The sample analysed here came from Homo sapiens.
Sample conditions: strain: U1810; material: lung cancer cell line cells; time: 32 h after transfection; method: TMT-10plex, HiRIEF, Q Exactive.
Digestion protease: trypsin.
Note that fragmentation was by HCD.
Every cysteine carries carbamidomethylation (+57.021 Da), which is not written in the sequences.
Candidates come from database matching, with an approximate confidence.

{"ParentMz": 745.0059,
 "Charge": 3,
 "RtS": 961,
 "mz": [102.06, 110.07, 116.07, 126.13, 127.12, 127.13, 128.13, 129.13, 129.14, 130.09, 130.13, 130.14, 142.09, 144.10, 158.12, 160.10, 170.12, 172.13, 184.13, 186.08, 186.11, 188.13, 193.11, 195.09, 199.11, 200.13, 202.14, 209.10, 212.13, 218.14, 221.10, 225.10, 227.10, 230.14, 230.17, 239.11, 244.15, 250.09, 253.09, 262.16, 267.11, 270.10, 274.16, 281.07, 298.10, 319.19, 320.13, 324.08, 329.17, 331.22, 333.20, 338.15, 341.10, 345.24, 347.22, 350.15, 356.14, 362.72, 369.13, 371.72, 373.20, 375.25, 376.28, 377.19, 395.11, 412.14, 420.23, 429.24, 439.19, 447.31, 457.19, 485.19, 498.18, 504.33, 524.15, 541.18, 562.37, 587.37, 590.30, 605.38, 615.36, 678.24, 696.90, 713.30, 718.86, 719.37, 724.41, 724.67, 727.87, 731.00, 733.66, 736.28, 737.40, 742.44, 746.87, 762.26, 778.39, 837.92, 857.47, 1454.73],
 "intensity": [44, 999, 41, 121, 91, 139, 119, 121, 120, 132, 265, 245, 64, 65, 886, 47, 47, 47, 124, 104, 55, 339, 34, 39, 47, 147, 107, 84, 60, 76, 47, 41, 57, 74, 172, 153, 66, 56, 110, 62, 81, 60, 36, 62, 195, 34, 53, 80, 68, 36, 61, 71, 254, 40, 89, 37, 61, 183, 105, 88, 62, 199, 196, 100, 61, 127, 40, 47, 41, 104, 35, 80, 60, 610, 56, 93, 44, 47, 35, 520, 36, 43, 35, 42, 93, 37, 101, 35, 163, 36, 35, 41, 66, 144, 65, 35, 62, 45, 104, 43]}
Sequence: (carb)-CHAEHTPEEEIDHTGAKTK, 0.90
PTMs: carbamylation on the N-terminus
Molecular formula: C91H141N29O35S
Intensity explained: 24%
Source protein: Heat shock 70 kDa protein 4L (HSPA4L, O95757)
Precursor neutral mass: 2231.996 Da
Residues whose order the peaks leave open: C1-H2, P7-I11, D12-K19
Peak identities:
- Imm-E, 102.06
- Imm-H, 110.07
- y2-NH3++, 116.07
- y1-NH3, 130.09
- int(HAE-H2O), 320.13
- int(HAE), 338.15
- b2, 341.10
- int(PEE), 356.14
- b3, 412.14
- y8++, 429.24
- int(AEHT), 439.19
- int(TPEE), 457.19
- int(PEEE), 485.19
- b4, 541.18
- b5, 678.24
- int(PEEEID), 713.30
- y13-H2O++, 718.86
- y7-H2O, 724.41
- y13++, 727.87
- y14++, 778.39
- y15-H2O++, 837.92
- y13, 1454.73